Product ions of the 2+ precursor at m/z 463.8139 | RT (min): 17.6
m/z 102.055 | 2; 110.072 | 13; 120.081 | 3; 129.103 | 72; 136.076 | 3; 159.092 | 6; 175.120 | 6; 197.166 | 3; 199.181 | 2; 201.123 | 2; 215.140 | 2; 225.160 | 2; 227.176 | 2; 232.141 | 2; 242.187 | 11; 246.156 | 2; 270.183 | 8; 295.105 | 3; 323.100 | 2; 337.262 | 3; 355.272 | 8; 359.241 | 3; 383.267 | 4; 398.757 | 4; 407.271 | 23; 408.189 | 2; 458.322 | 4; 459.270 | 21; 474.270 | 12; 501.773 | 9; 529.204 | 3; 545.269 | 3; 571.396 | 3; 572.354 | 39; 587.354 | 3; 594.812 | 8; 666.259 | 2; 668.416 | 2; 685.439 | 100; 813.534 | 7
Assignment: IKLLGQVR (confidence 0.99)
Molecular formula: C42H79N13O10; Precursor mass error: +6.4 ppm; Source protein: Homoserine dehydrogenase (hom, Q72DN9); Taxon: Nitratidesulfovibrio vulgaris; Neutral mass: 925.613 Da
Identified fragments:
685.439: y6+
572.354: y5+
407.271: y7++
459.270: y4+
242.187: b2+
355.272: b3+
813.534: y7+
175.120: y1+
398.757: y7-NH3++
337.262: b3-H2O+
199.181: internal-LL-CO
225.160: b2-NH3+
227.176: internal-LL
668.416: y6-NH3+

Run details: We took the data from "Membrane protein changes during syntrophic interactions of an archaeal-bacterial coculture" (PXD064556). Organisms in this study: Nitratidesulfovibrio vulgaris str. Hildenborough and Methanococcus maripaludis S2. Sample conditions: material: whole cells; medium: CCMA medium, anaerobic, 37 °C; time: stationary phase. Digestion of the proteins employed trypsin. Instrument: Orbitrap Exploris 480, HCD.